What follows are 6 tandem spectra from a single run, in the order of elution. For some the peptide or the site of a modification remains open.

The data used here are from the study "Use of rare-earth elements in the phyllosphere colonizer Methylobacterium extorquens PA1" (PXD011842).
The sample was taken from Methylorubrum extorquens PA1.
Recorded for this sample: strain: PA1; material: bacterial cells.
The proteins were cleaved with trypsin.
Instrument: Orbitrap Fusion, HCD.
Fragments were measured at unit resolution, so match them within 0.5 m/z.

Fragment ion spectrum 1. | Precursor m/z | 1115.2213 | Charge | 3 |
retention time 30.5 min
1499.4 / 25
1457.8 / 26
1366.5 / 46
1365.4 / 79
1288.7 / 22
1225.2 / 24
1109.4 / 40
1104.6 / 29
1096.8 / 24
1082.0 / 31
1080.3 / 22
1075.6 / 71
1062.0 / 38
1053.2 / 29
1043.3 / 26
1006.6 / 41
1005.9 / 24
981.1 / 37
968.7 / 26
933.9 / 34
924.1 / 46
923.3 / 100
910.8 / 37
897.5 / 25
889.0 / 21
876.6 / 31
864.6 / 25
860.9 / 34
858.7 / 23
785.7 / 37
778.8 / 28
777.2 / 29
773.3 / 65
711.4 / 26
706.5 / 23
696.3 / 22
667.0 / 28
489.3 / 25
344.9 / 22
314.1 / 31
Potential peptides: unassigned

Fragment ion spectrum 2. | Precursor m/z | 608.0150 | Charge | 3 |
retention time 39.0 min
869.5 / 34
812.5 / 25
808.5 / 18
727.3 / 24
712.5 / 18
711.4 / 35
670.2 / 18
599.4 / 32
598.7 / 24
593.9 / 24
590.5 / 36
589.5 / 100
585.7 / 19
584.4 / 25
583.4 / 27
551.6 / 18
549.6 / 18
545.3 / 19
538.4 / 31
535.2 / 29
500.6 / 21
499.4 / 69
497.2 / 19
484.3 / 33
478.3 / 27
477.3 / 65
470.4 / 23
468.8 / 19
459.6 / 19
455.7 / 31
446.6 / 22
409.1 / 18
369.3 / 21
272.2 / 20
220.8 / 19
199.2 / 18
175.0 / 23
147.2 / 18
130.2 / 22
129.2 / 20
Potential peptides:
#1 RLVTLQTGPEGK[Carbamyl]PVQR [0.90]
Precursor error: +0.6 ppm
Species: Methylorubrum extorquens
Peak annotations: {"499.4": "y4", "477.3": "y8++", "711.4": "b6 or b13++", "869.5": "b8", "484.3": "b9++", "583.4": "b5", "812.5": "b7", "727.3": "y6 or y13++", "175.0": "y1", "470.4": "b4", "369.3": "b3", "500.6": "y4 13C", "129.2": "a1", "670.2": "y5"}

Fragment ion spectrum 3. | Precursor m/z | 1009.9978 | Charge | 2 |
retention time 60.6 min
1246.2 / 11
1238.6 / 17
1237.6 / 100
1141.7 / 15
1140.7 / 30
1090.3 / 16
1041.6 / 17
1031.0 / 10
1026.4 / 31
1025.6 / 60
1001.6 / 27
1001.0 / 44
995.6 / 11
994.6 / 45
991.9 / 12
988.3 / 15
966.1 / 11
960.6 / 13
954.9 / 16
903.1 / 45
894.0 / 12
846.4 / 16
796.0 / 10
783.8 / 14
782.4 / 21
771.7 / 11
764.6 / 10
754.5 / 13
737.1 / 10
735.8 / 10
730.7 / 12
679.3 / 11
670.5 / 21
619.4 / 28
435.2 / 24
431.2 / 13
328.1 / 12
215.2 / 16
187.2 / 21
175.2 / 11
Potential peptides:
#1 TILTTDHPN[Deamidated]GGVFTEYPR [0.85]
Precursor error: +3.2 ppm
Species: Methylorubrum extorquens
Peak annotations: {"1237.6": "y11", "1025.6": "y9", "903.1": "y16++", "994.6": "b9", "1001.0": "p-H2O++", "1026.4": "y9 13C", "1140.7": "y10", "619.4": "y11++", "435.2": "y3", "187.2": "a2", "782.4": "b7", "1238.6": "y11 13C", "215.2": "b2", "846.4": "y15++", "1141.7": "y10 13C", "754.5": "a7", "328.1": "b3", "894.0": "y16-H2O++", "995.6": "b9 13C", "175.2": "y1", "796.0": "y14++"}

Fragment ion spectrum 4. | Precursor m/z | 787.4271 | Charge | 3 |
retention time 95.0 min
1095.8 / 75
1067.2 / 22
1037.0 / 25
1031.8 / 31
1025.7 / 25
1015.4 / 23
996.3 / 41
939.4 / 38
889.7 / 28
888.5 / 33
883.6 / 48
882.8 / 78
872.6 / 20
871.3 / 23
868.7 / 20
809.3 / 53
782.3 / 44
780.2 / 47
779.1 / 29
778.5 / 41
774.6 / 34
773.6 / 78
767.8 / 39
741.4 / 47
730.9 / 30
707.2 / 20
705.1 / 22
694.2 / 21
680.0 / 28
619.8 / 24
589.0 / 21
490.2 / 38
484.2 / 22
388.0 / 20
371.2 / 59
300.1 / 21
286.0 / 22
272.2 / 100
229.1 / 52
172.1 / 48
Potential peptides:
#1 [Carbamyl]-QGAALLFAHGLNVHFNLIEPR [0.90]
Precursor error: +1.9 ppm
Species: Methylorubrum extorquens
Peak annotations: {"272.2": "y2", "773.6": "y13++", "882.8": "y15++", "371.2": "b4", "809.3": "y14++", "229.1": "b2", "172.1": "b1", "741.4": "y6", "939.4": "y16++", "888.5": "y7", "1025.7": "y8", "619.8": "y10++", "484.2": "b5", "705.1": "y12++", "589.0": "y15+++", "300.1": "b3"}

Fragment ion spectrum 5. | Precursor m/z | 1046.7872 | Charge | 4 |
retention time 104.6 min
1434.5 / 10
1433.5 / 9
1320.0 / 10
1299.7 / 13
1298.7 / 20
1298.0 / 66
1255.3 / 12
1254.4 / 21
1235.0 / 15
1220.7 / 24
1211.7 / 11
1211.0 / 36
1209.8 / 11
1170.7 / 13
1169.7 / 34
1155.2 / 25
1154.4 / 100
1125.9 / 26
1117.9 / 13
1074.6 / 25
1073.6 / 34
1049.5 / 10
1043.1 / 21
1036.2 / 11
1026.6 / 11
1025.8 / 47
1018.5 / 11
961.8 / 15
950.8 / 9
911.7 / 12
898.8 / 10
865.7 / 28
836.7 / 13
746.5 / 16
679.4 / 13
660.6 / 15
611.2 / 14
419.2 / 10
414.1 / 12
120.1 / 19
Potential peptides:
#1 [Carbamyl]-AIDAAGHPALLFVDGVSSIGSLPFKADEWKVDC[Carbamidomethyl]AIAGSQK [0.30]
Peak annotations: {"1154.4": "y21++", "1298.0": "y24++", "1025.8": "y18++", "1211.0": "y22++", "1073.6": "b11", "1169.7": "y33+++", "865.7": "y24+++", "1125.9": "y20++", "1074.6": "b11 13C", "1220.7": "b12", "1254.4": "y23++ or b25++", "120.1": "imm(F)", "746.5": "b15++ or y13++", "660.6": "b13++", "611.2": "b12++", "1117.9": "b32+++", "836.7": "y23+++ or b25+++", "679.4": "b7", "414.1": "b4", "419.2": "y4", "1320.0": "b13 or y38+++", "898.8": "y25+++ or b27+++", "1433.5": "y27++"}

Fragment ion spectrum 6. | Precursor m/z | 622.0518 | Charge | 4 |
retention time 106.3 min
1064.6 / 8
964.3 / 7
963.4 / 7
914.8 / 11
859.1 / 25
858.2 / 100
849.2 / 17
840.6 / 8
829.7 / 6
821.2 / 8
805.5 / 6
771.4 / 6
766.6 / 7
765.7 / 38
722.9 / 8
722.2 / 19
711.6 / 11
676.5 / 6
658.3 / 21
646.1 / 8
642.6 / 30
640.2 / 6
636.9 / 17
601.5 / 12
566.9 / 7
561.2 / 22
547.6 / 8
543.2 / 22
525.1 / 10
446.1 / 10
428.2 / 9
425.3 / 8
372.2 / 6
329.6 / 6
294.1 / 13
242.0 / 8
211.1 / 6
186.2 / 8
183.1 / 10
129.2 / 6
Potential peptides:
#1 N[Deamidated]GSADDPIGQSGIAHFLEHLMFK [0.95]
Precursor error: +1.5 ppm
Peak annotations: {"858.2": "y15++", "765.7": "y13++", "642.6": "y17+++ or b14++", "561.2": "b6", "543.2": "b6-H2O", "658.3": "b7", "722.2": "y12++", "849.2": "y15-H2O++", "294.1": "y2", "601.5": "y9++", "914.8": "y16++", "711.6": "b15++", "446.1": "b5", "428.2": "b5-H2O", "425.3": "y3", "1064.6": "y8", "242.0": "b3-H2O", "640.2": "b7-H2O", "771.4": "b8", "129.2": "y1-H2O", "829.7": "y14++"}